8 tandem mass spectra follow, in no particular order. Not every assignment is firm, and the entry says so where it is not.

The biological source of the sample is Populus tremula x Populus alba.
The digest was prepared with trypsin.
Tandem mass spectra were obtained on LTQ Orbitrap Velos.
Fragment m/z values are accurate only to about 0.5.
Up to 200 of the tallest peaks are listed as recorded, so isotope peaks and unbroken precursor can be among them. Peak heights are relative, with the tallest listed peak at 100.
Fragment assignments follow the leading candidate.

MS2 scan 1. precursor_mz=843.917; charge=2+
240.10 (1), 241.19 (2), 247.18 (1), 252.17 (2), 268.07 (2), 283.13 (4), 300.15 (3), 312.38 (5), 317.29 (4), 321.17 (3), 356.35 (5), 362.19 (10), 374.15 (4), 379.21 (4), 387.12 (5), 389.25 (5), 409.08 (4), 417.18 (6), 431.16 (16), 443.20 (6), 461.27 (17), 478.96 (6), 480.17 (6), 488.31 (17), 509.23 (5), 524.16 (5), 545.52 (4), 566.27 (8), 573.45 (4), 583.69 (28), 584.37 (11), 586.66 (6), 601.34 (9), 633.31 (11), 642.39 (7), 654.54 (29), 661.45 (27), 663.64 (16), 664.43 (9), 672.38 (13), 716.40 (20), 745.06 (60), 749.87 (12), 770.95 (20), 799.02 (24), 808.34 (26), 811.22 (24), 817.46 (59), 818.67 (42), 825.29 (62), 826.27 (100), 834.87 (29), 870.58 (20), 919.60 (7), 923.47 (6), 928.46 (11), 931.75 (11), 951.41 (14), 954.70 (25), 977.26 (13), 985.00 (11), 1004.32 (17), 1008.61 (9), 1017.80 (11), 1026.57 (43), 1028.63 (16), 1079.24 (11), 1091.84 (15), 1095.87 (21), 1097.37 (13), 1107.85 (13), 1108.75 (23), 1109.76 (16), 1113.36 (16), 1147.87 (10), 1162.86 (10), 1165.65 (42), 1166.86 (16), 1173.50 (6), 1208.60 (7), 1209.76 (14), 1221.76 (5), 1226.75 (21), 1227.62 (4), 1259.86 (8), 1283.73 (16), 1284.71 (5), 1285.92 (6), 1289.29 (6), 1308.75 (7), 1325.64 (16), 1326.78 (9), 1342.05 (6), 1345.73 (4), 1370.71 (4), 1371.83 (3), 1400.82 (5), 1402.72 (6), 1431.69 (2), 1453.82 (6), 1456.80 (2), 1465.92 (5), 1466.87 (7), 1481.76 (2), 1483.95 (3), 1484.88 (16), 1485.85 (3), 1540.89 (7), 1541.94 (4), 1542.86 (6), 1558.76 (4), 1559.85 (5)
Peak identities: y3 +LGK at 317.29, y5 +GS at 461.27, y7 +SI at 661.45, y9 +GV at 817.46, y10 +H at 954.70, y12 +PG at 1108.75, y13 +G at 1165.65, y13 2+ at 583.69, y14 +C(+57.02) at 1325.64, y14 2+ at 663.64, y15 2+ +Y at 745.06, b3 +(+27.99)-GIY at 362.19, b8 at 870.58, b10 +GV at 1026.57, b12 +SI at 1226.75, b13 +G at 1283.73, b14 +S at 1370.71, b15 +L at 1483.95, b16 +G at 1540.89, y14-NH3 at 1308.75, b10-H2O at 1008.61, b12-H2O at 1208.60, b15-H2O at 1465.92, precursor-H2O 2+ at 834.87, y12 M+1 at 1109.76, b12 M+1 at 1227.62, b13 M+1 at 1284.71, y14 M+1 at 1326.78, b14 M+1 at 1371.83, b16 M+1 at 1541.94
Putative IDs: {"(+27.99)-GIYC(+57.02)GPGHGVSIGSLGK": "likely"}

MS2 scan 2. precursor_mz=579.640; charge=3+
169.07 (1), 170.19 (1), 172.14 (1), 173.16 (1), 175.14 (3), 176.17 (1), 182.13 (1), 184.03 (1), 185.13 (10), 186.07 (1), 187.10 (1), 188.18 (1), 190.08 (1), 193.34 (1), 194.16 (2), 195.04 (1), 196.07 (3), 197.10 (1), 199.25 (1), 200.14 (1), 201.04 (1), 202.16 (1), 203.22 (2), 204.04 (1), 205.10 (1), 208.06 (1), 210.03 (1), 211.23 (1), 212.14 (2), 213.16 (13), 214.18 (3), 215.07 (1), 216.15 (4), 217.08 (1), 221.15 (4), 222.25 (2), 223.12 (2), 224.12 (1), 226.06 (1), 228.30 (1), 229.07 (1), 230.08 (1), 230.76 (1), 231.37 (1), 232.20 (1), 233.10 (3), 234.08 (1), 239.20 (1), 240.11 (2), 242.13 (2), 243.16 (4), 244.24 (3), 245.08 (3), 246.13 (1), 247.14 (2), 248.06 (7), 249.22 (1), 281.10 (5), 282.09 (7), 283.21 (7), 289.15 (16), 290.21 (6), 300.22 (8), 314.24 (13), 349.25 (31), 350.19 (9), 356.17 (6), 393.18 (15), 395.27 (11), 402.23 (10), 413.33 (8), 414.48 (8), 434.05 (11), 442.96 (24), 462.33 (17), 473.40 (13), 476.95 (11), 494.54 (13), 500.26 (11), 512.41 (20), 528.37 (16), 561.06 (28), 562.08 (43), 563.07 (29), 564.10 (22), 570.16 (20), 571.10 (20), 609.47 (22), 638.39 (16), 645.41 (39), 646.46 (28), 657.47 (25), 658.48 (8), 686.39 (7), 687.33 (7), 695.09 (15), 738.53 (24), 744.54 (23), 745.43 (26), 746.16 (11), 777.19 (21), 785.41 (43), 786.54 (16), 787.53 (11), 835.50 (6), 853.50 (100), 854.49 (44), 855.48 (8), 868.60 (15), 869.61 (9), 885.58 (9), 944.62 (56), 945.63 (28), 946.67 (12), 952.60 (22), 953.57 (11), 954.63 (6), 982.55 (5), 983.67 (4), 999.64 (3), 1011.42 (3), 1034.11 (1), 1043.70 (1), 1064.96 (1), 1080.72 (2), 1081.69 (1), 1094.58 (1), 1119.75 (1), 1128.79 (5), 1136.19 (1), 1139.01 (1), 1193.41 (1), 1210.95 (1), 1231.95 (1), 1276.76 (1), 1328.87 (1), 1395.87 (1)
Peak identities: y3 +TTK at 349.25, y3 2+ at 175.14, y4 +L at 462.33, y5 +F at 609.47, y6 +E at 738.53, y7 +D at 853.50, y8 +V at 952.60, y8 2+ at 476.95, b2 +(+57.02)-KQ at 314.24, b4 +TL at 528.37, b5 +E at 657.47, b6 +Q at 785.41, b7 2+ +V at 442.96, b8 +D at 999.64, b8 2+ at 500.26, b10 2+ +EF at 638.39, b11 2+ +L at 695.09, b12 2+ +T at 745.43, y7-H2O at 835.50, b7-H2O 2+ at 434.05, b8-NH3 at 982.55, y3 M+1 at 350.19, b5 M+1 at 658.48, b6 M+1 at 786.54, y7 M+1 at 854.49, y8 M+1 at 953.57
Putative IDs: {"(+57.02)-KQTLEQVDEFLTTK": "toss-up", "K(+57.02)QTLEQVDEFLTTK": "long shot", "KQTLE(+57.02)QVDEFLTTK": "long shot"}

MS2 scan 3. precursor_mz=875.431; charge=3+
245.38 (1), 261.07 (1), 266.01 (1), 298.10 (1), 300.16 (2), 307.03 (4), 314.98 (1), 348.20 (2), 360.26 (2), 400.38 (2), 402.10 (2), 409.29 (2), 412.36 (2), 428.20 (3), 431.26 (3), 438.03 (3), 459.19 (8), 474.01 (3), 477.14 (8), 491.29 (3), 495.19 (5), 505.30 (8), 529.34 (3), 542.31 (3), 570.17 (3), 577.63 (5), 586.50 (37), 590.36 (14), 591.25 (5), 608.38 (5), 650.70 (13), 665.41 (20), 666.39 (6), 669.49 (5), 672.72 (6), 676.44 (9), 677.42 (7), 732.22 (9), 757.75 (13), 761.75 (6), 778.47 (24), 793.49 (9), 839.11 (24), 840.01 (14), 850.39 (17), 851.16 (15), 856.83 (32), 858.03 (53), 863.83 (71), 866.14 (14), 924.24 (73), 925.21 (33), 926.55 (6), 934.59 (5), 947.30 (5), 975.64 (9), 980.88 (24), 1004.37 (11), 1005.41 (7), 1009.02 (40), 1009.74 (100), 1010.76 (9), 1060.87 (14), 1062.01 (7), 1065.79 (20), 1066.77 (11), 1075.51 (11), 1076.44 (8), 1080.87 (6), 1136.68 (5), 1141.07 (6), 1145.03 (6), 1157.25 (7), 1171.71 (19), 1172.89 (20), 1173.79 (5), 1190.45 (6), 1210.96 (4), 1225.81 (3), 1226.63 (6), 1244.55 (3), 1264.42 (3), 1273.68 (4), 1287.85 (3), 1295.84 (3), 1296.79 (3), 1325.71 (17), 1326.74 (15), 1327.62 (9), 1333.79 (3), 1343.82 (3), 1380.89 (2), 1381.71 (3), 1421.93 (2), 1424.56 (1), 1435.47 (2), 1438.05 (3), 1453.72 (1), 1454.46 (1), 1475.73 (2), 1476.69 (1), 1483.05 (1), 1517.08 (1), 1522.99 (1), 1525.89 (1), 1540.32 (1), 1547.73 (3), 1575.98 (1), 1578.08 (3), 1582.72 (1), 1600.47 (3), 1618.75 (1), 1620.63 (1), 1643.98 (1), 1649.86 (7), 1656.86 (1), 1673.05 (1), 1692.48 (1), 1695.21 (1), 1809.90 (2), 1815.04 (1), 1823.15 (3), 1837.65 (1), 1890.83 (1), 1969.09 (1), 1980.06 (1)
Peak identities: y5 at 505.30, y10 at 975.64, y12 +PV at 1171.71, y12 2+ at 586.50, y13 2+ +K at 650.70, y15 2+ +DV at 757.75, y17 2+ +DA at 850.39, y18 2+ +F at 924.24, y19 2+ +I at 980.88, y20 2+ +G at 1009.02, y21 2+ +L at 1065.79, b4 at 495.19, b5 +L at 608.38, b6 +G at 665.41, b7 +I at 778.47, b11 at 1226.63, b12 +V at 1325.71, b15 +KPV at 1649.86, b19 2+ at 1004.37, b20 2+ +I at 1060.87, y14-H2O at 1380.89, b5-H2O at 590.36, b5-H2O M+1 at 591.25, b6 M+1 at 666.39, b12 M+1 at 1326.74
Putative IDs: {"(+27.99)-YDSTLGIFDADVKPVGDNAISVDGK": "very likely"}
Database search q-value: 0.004

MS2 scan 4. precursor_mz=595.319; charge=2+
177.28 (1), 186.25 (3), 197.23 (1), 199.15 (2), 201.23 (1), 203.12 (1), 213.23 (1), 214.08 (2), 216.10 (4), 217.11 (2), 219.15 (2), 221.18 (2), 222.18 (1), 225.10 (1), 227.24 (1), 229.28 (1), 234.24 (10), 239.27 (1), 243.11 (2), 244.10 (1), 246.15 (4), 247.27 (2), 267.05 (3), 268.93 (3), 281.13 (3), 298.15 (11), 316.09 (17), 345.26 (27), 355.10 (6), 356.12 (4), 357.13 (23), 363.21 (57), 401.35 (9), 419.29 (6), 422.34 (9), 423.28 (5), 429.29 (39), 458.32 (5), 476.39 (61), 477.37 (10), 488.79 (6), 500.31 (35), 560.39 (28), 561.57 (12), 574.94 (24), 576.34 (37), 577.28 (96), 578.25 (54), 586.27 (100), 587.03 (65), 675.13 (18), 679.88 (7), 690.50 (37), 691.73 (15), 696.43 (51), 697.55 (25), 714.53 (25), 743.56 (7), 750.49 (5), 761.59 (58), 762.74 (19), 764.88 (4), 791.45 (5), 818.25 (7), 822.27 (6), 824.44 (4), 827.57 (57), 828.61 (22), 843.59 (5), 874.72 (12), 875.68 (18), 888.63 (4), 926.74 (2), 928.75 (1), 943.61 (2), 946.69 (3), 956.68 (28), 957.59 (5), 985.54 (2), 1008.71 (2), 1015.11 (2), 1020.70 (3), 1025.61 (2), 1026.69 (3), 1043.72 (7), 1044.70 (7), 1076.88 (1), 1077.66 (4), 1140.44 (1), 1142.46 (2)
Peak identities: y2 +SK at 234.24, y3 +E at 363.21, y4 +L at 476.39, y6 +TL at 690.50, y7 +A at 761.59, y8 +L at 874.72, b3 +(+27.99)-ASE at 316.09, b4 +L at 429.29, b5 +A at 500.31, b7 +TL at 714.53, b8 +L at 827.57, b9 +E at 956.68, b10 +S at 1043.72, y3-H2O at 345.26, y4-H2O at 458.32, y7-H2O at 743.56, b3-H2O at 298.15, b7-H2O at 696.43, b10-H2O at 1025.61, a4 at 401.35, precursor-H2O 2+ at 586.27, y4 M+1 at 477.37, b7-H2O M+1 at 697.55, y7 M+1 at 762.74, b8 M+1 at 828.61, b9 M+1 at 957.59
Putative IDs: {"(+27.99)-ASELATLLESK": "very likely"}
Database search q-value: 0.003

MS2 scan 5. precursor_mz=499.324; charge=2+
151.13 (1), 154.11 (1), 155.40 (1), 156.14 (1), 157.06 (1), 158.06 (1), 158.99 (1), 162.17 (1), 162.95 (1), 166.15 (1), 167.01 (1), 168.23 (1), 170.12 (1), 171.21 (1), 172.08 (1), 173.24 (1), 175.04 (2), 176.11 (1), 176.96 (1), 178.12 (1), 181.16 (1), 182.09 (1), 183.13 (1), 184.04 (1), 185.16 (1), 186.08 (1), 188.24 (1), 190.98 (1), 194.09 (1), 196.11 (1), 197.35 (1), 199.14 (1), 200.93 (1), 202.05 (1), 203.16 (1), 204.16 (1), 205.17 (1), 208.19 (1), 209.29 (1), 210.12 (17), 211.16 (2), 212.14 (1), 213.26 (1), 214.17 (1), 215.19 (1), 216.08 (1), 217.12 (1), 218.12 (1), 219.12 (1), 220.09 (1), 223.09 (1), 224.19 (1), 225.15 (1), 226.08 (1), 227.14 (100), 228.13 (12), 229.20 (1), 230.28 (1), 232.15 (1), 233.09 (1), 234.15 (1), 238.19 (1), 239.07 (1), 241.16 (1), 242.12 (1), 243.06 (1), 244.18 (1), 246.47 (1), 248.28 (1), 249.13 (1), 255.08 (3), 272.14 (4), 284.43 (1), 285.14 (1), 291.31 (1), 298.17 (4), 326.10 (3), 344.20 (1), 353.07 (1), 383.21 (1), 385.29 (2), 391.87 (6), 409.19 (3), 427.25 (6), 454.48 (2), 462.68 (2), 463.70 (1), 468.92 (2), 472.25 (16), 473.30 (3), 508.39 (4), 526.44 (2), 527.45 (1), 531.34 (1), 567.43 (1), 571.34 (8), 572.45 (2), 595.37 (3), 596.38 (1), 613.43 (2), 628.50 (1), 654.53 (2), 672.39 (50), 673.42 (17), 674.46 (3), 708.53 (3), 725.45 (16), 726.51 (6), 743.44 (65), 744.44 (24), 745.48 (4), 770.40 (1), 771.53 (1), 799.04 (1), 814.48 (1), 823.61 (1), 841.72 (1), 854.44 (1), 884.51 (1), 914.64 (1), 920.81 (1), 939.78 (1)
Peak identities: y5 at 672.39, b2 +LL at 227.14, b3 +V at 326.10, b5 +LK(+27.99) at 595.37, y3-H2O at 385.29, b2-NH3 at 210.12, a3 at 298.17, b5 M+1 at 596.38, y5 M+1 at 673.42
Putative IDs: {"LLVLK(+27.99)EVR": "very likely"}
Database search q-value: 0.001

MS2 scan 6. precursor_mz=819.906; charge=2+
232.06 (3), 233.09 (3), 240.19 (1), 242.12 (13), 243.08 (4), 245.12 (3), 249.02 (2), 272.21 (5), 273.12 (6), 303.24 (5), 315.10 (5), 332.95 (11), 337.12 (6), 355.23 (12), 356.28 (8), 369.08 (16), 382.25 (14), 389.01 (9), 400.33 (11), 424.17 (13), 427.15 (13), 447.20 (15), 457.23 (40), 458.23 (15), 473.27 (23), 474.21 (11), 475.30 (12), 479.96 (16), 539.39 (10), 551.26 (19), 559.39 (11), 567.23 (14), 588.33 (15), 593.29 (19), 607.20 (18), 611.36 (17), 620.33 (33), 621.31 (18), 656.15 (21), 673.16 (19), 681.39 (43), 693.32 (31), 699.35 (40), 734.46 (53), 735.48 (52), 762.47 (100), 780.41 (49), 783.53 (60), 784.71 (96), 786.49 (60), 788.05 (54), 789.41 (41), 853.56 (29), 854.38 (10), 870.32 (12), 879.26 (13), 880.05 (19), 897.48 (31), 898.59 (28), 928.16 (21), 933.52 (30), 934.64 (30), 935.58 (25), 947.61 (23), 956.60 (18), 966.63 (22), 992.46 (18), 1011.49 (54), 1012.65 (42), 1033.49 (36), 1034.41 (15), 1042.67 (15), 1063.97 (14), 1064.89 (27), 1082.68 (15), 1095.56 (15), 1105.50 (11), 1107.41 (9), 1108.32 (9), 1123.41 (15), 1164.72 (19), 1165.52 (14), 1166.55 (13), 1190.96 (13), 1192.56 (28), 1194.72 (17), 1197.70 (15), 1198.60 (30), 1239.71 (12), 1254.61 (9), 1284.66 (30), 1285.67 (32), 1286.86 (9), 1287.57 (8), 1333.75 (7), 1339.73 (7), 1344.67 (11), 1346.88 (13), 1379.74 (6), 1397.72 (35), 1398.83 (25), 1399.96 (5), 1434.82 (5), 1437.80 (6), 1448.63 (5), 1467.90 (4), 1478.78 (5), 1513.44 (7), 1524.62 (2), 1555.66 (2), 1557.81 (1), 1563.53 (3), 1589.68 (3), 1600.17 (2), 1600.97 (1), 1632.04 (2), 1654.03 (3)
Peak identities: y2 +GR at 232.06, y3 +A at 303.24, y4 +P at 400.33, y5 +G at 457.23, y6 +Y at 620.33, y7 +N at 734.46, y8 +Y at 897.48, y9 +N at 1011.49, y10 +W at 1197.70, y11 +S at 1284.66, y12 +L at 1397.72, y12 2+ at 699.35, b2 +LQ at 242.12, b3 +L at 355.23, b10 at 1239.71, y4-H2O at 382.25, b5-NH3 at 611.36, y5 M+1 at 458.23, y9 M+1 at 1012.65, y12 M+1 at 1398.83
Putative IDs: {"LQLSWNYNYGPAGR": "toss-up", "IQLSWNYNYGPAGR": "toss-up"}

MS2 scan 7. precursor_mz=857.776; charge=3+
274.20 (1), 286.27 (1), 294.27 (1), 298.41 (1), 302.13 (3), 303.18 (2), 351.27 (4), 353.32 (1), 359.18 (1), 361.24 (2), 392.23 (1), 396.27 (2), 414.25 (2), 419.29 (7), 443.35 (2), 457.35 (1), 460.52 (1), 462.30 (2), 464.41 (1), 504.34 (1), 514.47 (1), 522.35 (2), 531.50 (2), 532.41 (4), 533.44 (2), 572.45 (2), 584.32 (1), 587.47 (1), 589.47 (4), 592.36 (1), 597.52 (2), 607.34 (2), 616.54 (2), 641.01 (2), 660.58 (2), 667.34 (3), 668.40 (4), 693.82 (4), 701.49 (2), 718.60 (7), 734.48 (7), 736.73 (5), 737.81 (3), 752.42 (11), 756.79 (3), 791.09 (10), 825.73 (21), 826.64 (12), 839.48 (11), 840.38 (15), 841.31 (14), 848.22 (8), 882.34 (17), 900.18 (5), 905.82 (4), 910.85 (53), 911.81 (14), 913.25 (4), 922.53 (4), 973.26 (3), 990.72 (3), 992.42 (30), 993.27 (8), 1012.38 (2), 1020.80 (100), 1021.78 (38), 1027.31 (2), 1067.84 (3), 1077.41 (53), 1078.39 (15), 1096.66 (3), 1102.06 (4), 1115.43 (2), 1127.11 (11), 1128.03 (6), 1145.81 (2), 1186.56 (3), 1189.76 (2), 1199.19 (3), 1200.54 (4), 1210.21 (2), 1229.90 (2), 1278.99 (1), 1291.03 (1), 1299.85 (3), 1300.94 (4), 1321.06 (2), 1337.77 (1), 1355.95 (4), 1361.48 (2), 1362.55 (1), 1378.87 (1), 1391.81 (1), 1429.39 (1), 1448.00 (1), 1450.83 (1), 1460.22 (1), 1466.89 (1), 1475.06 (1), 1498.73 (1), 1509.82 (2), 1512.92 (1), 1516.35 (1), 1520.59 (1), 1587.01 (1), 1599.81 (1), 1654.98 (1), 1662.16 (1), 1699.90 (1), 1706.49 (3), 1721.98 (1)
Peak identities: y14 2+ at 825.73, y15 2+ +L at 882.34, y16 2+ +G at 910.85, y17 2+ +Y at 992.42, y18 2+ +G at 1020.80, y19 2+ +I at 1077.41, y19 3+ at 718.60, b4 at 419.29, b5 +I at 532.41, b6 +G at 589.47, b7 +Y at 752.42, b9 +GL at 922.53, b22 2+ at 1199.19, b3-H2O at 302.13, b7-H2O at 734.48, b5 M+1 at 533.44
Putative IDs: {"ATFVIGYGLPLEDFLFESPDGKR": "very likely"}

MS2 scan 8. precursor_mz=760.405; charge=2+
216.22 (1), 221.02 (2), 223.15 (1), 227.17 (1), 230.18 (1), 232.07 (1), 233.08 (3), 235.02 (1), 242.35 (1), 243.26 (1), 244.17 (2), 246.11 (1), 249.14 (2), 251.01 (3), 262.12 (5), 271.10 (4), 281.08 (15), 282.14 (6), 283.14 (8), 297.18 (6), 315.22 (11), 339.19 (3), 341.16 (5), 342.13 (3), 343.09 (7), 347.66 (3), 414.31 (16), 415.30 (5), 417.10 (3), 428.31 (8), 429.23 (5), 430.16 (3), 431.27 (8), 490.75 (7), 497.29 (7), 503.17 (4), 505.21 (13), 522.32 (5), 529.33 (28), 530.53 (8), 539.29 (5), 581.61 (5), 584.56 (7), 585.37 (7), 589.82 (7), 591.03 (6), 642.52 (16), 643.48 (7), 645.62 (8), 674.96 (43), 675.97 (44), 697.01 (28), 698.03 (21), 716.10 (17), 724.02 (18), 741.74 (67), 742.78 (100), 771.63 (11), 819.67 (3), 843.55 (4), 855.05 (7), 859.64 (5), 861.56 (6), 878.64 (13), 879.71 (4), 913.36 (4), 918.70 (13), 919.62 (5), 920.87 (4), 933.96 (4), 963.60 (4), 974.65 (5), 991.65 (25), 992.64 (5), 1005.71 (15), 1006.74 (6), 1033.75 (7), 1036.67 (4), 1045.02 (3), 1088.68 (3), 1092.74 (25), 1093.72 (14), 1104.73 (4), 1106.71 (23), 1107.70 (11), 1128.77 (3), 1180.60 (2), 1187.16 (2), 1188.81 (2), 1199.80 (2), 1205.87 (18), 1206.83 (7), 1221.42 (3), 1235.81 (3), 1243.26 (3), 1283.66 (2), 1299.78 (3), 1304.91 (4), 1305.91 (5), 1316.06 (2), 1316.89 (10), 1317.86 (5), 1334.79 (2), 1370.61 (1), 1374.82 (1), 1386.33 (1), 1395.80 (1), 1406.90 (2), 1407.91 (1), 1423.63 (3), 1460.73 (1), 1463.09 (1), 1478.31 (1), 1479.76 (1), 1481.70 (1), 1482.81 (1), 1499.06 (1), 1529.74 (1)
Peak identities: y4 at 414.31, y5 +D at 529.33, y6 +I at 642.52, y7 +E at 771.63, y8 +F at 918.70, y9 +S at 1005.71, y10 +S at 1092.74, y11 +L at 1205.87, y12 +V at 1304.91, b3 +(+57.02)-GTV at 315.22, b4 +L at 428.31, b8 at 878.64, b9 +I at 991.65, b10 +D at 1106.71, b12 +PI at 1316.89, y11-NH3 at 1188.81, b6-H2O at 584.56, b10-H2O at 1088.68, y4 M+1 at 415.30, y5 M+1 at 530.53, y6 M+1 at 643.48, b8 M+1 at 879.71, y8 M+1 at 919.62, b9 M+1 at 992.64, y9 M+1 at 1006.74, y10 M+1 at 1093.72, b10 M+1 at 1107.70, y11 M+1 at 1206.83, b12 M+1 at 1317.86
Putative IDs: {"(+57.02)-GTVLSSFEIDPIGK": "likely"}